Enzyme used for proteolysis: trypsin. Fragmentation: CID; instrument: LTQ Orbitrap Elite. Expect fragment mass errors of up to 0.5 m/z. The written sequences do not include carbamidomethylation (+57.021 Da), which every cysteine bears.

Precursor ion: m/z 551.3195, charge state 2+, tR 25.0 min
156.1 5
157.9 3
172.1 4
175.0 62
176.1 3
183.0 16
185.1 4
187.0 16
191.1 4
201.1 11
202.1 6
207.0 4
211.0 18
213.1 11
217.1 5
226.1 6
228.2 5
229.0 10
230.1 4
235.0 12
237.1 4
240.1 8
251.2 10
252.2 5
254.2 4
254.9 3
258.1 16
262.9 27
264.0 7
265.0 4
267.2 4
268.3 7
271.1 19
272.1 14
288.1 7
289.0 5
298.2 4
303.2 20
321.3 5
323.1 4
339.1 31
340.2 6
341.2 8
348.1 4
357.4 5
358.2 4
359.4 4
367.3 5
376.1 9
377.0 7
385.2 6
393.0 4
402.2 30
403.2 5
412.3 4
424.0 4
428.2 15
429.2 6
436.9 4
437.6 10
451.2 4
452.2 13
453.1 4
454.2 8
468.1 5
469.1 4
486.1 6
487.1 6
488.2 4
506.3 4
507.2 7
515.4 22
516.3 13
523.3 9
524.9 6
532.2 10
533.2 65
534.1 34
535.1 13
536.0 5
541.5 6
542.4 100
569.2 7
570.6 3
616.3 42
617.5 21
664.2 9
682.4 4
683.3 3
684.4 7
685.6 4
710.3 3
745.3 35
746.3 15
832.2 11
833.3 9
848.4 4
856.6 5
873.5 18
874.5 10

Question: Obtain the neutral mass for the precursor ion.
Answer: 1100.624 Da, the result of (m/z minus 1.00728) times 2.

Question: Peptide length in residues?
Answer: 9 residues in total.

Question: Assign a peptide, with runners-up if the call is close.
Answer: EVQETIVKR, 99%

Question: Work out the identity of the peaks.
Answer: {"precursor-H2O++": 542.4, "y(1)": 175.0, "y(5)": 616.3, "y(6)": 745.3, "b(3)-H2O": 339.1, "y(3)": 402.2, "y(4)": 515.4, "y(5) iso1": 617.5, "y(2)": 303.2, "y(7)": 873.5, "b(2)-H2O": 211.0, "y(4)++": 258.1, "y(6) iso1": 746.3, "a(2)": 201.1, "y(7) iso1": 874.5, "b(2)": 229.0, "b(5)-H2O": 569.2, "y(3)-NH3": 385.2, "b(4)": 486.1, "y(3) iso1": 403.2, "b(6)-H2O": 682.4}